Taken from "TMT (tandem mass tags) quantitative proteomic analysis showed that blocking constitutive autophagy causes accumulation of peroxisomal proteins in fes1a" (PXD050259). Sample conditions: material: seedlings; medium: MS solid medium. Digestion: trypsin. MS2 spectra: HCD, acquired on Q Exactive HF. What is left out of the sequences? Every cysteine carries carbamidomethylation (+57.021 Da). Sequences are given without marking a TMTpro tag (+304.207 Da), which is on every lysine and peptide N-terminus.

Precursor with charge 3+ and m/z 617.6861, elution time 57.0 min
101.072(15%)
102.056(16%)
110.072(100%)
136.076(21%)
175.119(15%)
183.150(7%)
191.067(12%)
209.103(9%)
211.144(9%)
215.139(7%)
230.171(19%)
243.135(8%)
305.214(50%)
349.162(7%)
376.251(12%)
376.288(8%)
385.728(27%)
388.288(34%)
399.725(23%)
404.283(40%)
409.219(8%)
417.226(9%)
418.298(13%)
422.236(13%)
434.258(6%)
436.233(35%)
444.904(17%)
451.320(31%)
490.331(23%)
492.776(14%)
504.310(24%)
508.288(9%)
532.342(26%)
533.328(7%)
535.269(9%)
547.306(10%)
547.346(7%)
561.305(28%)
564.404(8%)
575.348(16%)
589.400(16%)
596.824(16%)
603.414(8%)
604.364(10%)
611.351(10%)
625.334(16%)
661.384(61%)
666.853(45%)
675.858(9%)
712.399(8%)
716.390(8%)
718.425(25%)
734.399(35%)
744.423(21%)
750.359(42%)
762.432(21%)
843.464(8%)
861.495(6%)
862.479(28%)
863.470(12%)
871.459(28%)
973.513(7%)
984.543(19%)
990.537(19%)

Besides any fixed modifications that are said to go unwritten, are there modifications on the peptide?
Nope.

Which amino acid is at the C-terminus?
Arginine, symbol R.

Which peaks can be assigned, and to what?
imm Q at 101.072, imm E at 102.056, imm Y at 136.076, y1 at 175.119, tag ion at 305.214, a1 at 376.288, b1 at 404.283, y3 at 409.219, y4 at 508.288, b2 at 532.342, b3 at 661.384, y6 at 718.425, b4-H2O at 744.423, b4 at 762.432, b5 at 861.495, y8 at 862.479, y9-NH3 at 973.513, y9 at 990.537

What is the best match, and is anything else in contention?
VQETVQGSPLVYAR (90%)

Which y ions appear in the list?
y1, y3, y4, y6, y8 and y9.